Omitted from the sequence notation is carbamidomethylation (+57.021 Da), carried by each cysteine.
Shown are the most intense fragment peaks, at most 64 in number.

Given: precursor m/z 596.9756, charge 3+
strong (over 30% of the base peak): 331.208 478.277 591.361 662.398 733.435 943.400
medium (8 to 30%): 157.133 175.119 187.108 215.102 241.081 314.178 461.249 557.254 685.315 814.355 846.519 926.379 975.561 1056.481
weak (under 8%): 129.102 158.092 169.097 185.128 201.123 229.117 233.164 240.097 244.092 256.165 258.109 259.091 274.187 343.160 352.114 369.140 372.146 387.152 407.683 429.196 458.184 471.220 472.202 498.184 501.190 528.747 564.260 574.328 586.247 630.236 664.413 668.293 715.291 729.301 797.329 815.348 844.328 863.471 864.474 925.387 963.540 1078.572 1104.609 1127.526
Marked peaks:
157.133 int LA-CO
158.092 y1-NH3+
175.119 y1+
185.128 int LA
187.108 a2+
215.102 b2+
240.097 int QE-H2O
241.081 int EE-H2O
244.092 int DQ
256.165 int LAA
258.109 int QE
259.091 int EE
274.187 y2+
331.208 y3+
343.160 int VDQ
369.140 int QEE-H2O
387.152 int QEE
429.196 b4+
458.184 int DVDQ
461.249 y4-NH3+
471.220 int VDQQ
478.277 y4+
501.190 int DQQE
557.254 b5+
574.328 y5-NH3+
591.361 y5+
662.398 y6+
668.293 b6-NH3+
685.315 b6+
733.435 y7+
797.329 b7-NH3+
814.355 b7+
846.519 y8+
925.387 b8-H2O+
926.379 b8-NH3+
943.400 b8+
975.561 y9+
1056.481 b9+
1104.609 y10+
1127.526 b10+
Ranked matches: {"VDVDQQEELAALFGVR": "near certain"}
Mods: none | Calculated monoisotopic mass: 1787.9054 Da | Explained intensity: 86% | Bonds covered: 13 of 15 | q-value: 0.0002 | Protein match: Thioredoxin (trxA, D8DTT2) | Residues whose order the peaks leave open: V1-D2, V3-D4

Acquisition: Derived from Segatella baroniae B14. The sample: strain: B14; material: cells; medium: M2-B. Proteolytic enzyme: trypsin. Instrument: Q Exactive HF; fragmentation: HCD.